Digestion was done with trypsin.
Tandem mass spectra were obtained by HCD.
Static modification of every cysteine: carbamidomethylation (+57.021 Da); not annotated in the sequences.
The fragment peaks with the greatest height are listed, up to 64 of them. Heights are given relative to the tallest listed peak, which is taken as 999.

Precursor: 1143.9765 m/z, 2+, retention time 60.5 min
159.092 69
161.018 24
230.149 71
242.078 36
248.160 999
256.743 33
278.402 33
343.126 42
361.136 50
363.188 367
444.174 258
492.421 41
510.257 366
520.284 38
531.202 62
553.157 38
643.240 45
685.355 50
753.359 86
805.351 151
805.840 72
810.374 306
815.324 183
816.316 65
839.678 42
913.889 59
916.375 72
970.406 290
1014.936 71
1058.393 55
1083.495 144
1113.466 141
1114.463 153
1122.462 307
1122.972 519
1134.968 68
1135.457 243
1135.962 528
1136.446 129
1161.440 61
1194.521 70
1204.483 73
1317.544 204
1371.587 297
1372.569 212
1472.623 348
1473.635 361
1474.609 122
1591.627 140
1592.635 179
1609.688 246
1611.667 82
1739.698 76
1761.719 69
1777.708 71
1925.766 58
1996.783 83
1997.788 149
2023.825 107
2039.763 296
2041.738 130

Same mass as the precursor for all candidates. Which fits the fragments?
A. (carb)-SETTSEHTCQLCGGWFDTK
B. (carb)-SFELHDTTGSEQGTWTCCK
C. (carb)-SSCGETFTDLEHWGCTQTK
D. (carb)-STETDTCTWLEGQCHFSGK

Answer: A
A count of matched b and y ions gives 18 for A, 0 for B, 2 for C and 4 for D.

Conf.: 0.99
Assignments:
imm(W)	159.092
y2-H2O+	230.149
b2-H2O+	242.078
y2+	248.160
b3-H2O+	343.126
b3+	361.136
y3+	363.188
b4-H2O+	444.174
y4+	510.257
b5-H2O+	531.202
y6+	753.359
y13++	805.351
y7+	810.374
b7+	815.324
b8+	916.375
y8+	970.406
b9-H2O+	1058.393
y9+	1083.495
p-H2O++	1134.968
p-NH3++	1135.457
p-NH3++ M+1	1135.962
y10-NH3+	1194.521
b11+	1317.544
y11+	1371.587
y12+	1472.623
y12+ M+1	1473.635
b14+	1591.627
b14+ M+1	1592.635
y13+	1609.688
b15+	1777.708
b17+	2039.763